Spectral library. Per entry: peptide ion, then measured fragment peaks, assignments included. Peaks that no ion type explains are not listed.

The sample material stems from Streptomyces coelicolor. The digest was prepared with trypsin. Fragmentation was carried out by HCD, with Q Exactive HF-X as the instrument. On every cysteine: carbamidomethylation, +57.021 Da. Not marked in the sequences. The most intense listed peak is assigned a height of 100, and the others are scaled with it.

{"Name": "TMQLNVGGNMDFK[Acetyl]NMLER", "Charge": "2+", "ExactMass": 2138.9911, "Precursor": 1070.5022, "productMz": [1453.654, 361.153, 101.071, 979.503, 175.119, 205.100, 233.095, 662.328, 687.349, 1094.526, 1552.725, 474.237, 356.193, 1666.765, 1396.632, 242.149, 417.245, 832.432, 304.161, 260.106, 157.097, 571.254, 548.285, 1225.571, 228.134, 588.281, 670.324, 214.154, 1339.611, 570.269, 186.123, 373.190, 1437.635, 669.340, 1436.637, 214.119, 104.053, 343.142, 945.456, 455.262, 327.202, 126.092, 456.224], "I": [100, 79, 70, 37, 33, 33, 29, 29, 23, 22, 22, 20, 20, 20, 20, 20, 19, 19, 18, 18, 16, 16, 15, 14, 14, 14, 12, 12, 9, 8, 8, 7, 7, 7, 7, 7, 6, 6, 6, 6, 6, 5, 5], "assignment": ["y12", "b3", "Q immonium", "y7", "y1", "a2", "b2", "y5", "b6", "y8", "y13", "b4", "internal QLN", "y14", "y11", "internal QL", "y3", "y6", "y2", "internal MQ", "internal VG", "b5-NH3", "y4", "y9", "internal LN", "b5", "b6-NH3", "internal QL-CO", "y10", "b5-H2O", "internal NV-CO", "internal MQL", "y12-NH3 isotope", "b6-H2O", "y12-NH3", "internal NV", "M immonium", "b3-H2O", "y16-H2O^2+", "internal QLNV", "internal LNV", "K(ac)-NH3 immonium", "b4-H2O"]}
Confidence: 99%

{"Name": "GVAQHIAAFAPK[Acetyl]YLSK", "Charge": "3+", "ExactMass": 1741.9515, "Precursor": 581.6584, "productMz": [120.081, 777.449, 129.102, 389.228, 748.409, 431.228, 268.165, 126.091, 510.291, 895.477, 110.071, 677.370, 544.312, 848.485, 234.144, 680.395, 337.159, 606.335, 157.097, 147.112, 136.076, 191.117, 493.248, 450.245, 130.086, 240.170, 219.112, 251.150, 966.510, 720.411, 143.117, 424.748, 347.230, 578.339, 631.342, 1137.625, 223.154, 339.201, 403.233], "I": [100, 94, 61, 49, 44, 35, 33, 32, 22, 21, 18, 18, 16, 16, 15, 14, 14, 14, 13, 13, 12, 11, 10, 10, 9, 8, 8, 6, 6, 6, 6, 6, 6, 6, 5, 5, 5, 5, 4], "assignment": ["F immonium", "y6", "a2", "y6^2+", "b8", "internal PK[Acetyl]Y", "internal PK[Acetyl]", "K(ac)-NH3 immonium", "y4", "b9", "H immonium", "b7", "internal PK[Acetyl]YL", "y7", "y2", "y5", "internal AQH", "b6", "b2", "y1", "Y immonium", "internal AF-CO", "b5", "internal AQHI", "y1-NH3", "internal PK[Acetyl]-CO", "internal AF", "internal HI", "b10", "a8", "K(ac) immonium", "y7^2+", "y3", "a6", "internal PK[Acetyl]YLS", "y10", "internal HI-CO", "internal APK[Acetyl]", "internal IAAF"]}
Confidence: 99%

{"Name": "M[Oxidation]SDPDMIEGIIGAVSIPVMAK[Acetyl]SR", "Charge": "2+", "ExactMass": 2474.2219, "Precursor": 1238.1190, "productMz": [830.454, 1257.698, 1370.782, 1030.573, 806.303, 1129.640, 1669.929, 1540.895, 344.126, 693.221, 1105.448, 350.101, 235.074, 943.542, 1200.670, 586.253, 457.212, 634.335, 175.119, 562.181, 992.370, 503.294, 213.086, 935.351, 432.256, 788.298, 643.276, 262.151, 197.129, 1783.004, 1483.852, 813.427, 742.306, 459.154, 328.114, 675.205, 332.091, 1087.442, 1218.543, 169.133, 126.092], "I": [100, 63, 46, 39, 23, 23, 20, 19, 18, 16, 14, 13, 12, 12, 11, 10, 10, 9, 9, 8, 8, 8, 7, 7, 7, 6, 6, 6, 6, 6, 6, 5, 5, 4, 4, 4, 3, 3, 3, 3, 3], "assignment": ["y7", "y12", "y13", "y9", "b7", "y10", "y16", "y15", "internal PDM", "b6", "b10", "b3", "b2", "y8", "y11", "internal PDMIE", "internal PDMI", "y5", "y1", "b5", "b9", "y4", "internal DP", "b8", "y3", "b7-H2O", "internal PDMIEG", "y2", "internal PV", "y17", "y14", "y7-NH3", "b7-CH4SO", "internal DPDM", "internal DPD", "b6-H2O", "b3-H2O", "b10-H2O", "b11", "internal PV-CO", "K(ac)-NH3 immonium"]}
Confidence: 99%

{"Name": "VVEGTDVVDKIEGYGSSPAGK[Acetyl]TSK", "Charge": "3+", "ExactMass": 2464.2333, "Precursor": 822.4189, "productMz": [171.149, 199.144, 730.409, 961.494, 1181.578, 817.441, 136.076, 1125.551, 365.708, 562.320, 1310.620, 129.102, 335.192, 904.473, 1134.061, 1069.534, 601.282, 126.091, 583.270, 1124.566, 229.118, 633.357, 1423.709, 234.144, 328.186, 244.128, 883.451, 834.418, 700.351, 403.144, 776.403, 799.426, 833.917, 373.172, 505.299, 932.985, 396.223, 201.123, 409.223, 990.497, 147.113, 1061.026, 102.055, 193.097, 226.118, 286.139, 1292.621, 221.092, 712.399, 343.198], "I": [100, 55, 54, 31, 18, 17, 16, 14, 14, 13, 13, 12, 12, 12, 11, 9, 9, 7, 7, 7, 6, 6, 6, 6, 6, 6, 6, 5, 5, 5, 5, 5, 5, 4, 4, 4, 4, 4, 4, 4, 4, 3, 3, 3, 3, 3, 3, 3, 3, 3], "assignment": ["a2", "b2", "y7", "y10", "y12", "y8", "Y immonium", "y22-NH3^2+", "y7^2+", "y5", "y13", "y1-H2O", "y3", "y9", "y22^2+", "y21^2+", "b6", "K(ac)-NH3 immonium", "b6-H2O", "y11", "internal VE", "y6", "y14", "y2", "b3", "internal DK", "y17^2+", "y16^2+ isotope", "b7", "internal EGTD", "y15^2+", "b8", "y16^2+", "internal GTDV", "y4", "y18^2+", "internal PAGK[Acetyl]", "internal VE-CO", "y8^2+", "y19^2+", "y1", "y21-NH3^2+", "E immonium", "internal GY-CO", "internal PAG", "internal VEG", "y13-H2O", "internal GY", "y7-H2O", "internal VDK"]}
Confidence: 99%